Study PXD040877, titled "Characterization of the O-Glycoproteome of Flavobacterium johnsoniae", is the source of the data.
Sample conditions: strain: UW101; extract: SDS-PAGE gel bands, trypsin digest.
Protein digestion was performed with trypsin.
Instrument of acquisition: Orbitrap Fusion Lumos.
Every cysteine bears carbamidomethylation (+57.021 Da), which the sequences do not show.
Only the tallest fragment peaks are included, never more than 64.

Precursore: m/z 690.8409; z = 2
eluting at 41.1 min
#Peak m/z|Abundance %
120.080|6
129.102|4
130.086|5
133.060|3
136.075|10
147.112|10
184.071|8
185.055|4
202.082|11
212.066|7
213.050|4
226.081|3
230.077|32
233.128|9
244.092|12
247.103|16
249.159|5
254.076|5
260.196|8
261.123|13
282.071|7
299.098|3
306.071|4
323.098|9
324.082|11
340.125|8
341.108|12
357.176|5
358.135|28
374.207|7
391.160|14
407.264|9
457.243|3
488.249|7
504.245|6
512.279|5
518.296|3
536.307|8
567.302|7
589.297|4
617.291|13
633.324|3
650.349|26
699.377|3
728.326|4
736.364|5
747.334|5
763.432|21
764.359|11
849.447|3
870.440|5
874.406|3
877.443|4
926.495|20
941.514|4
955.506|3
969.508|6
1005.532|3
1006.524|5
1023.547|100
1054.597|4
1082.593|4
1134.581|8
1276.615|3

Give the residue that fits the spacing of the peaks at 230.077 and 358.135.
The match is glutamine (Q): gap 128.058, residue mass 128.059.

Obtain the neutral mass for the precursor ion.
Take the m/z, subtract 1.00728, multiply what remains by 2, and you get 1379.667 Da.

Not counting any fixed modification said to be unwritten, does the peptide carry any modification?
Negative.

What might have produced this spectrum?
NDQPYINEFLK
Assignment confidence: 0.99

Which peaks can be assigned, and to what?
imm(F) = 120.080, y1-H2O = 129.102, y1-NH3 = 130.086, imm(Y) = 136.075, y1 = 147.112, a2 = 202.082, b2-H2O = 212.066, b2-NH3 = 213.050, b2 = 230.077, internal-PY-CO = 233.128, internal-DQ = 244.092, y2 = 260.196, internal-PY = 261.123, b3-H2O = 340.125, b3-NH3 = 341.108, internal-INE = 357.176, b3 = 358.135, internal-PYI = 374.207, internal-NEF = 391.160, y3 = 407.264, internal-PYIN = 488.249, internal-INEF = 504.245, y8^2 = 512.279, y4-H2O = 518.296, y4 = 536.307, y9-H2O^2 = 567.302, internal-PYINE = 617.291, y5-NH3 = 633.324, y5 = 650.349, y6 = 763.432, internal-PYINEF = 764.359, y7 = 926.495, y8-H2O = 1005.532, y8-NH3 = 1006.524, y8 = 1023.547, y9-NH3 = 1134.581

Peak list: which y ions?
y1, y2, y3, y4, y5, y6, y7 and y8.

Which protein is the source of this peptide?
SusC-like TonB-dependent receptor (Fjoh_2894, A5FFV0), residues 449 to 459.

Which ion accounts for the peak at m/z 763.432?
Identity of m/z 763.432: y6 - the last 6 residues (INEFLK), charge 1+.

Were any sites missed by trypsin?
None present.